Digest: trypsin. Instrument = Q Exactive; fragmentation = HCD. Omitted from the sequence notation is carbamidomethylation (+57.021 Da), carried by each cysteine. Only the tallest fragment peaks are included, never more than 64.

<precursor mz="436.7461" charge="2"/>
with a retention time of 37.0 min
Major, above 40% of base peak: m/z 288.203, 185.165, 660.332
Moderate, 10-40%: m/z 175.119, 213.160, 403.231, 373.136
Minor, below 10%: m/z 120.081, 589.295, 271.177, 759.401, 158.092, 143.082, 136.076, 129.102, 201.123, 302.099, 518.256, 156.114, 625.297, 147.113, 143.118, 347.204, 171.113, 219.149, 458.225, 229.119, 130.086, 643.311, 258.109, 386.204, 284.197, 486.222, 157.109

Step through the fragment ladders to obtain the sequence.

The precursor is at m/z 436.7461, its charge is 2+, and its neutral mass is 871.478 Da.

y ladder from the C-terminus, baseline water + proton = 19.018:
y1 175.119: +156.101 = R
y2 288.203: +113.084 = L/I
y3 403.231: +115.028 = D
y4 518.256: +115.025 = D
y5 589.295: +71.039 = A
y6 660.332: +71.037 = A
y7 759.401: +99.069 = V
From the final y ion to the whole peptide (MH+): 113.08 = L/I

With a proton (1.007) as the starting point, the b ladder from the N-terminus reads:
b2 213.160: +212.153 = possibly L/I + V
b3 284.197: +71.037 = A

Sequence matched: LVAADDIR (theoretical mass 871.476 Da). Telling L from I takes more than these masses.

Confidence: 0.99
Peak assignments: y1 (175.119) | y2 (288.203) | y3 (403.231) | y4 (518.256) | y5 (589.295) | y6 (660.332) | y7 (759.401) | b2 (213.160) | b3 (284.197) | y1-H2O (157.109) | y1-NH3 (158.092) | y2-NH3 (271.177) | y3-NH3 (386.204) | y6-NH3 (643.311) | a2 (185.165) | internal-AA (143.082) | internal-VA-CO (143.118) | internal-VA (171.113) | internal-DI-CO (201.123) | internal-DI (229.119) | internal-AAD (258.109) | internal-ADD (302.099) | internal-AADD (373.136)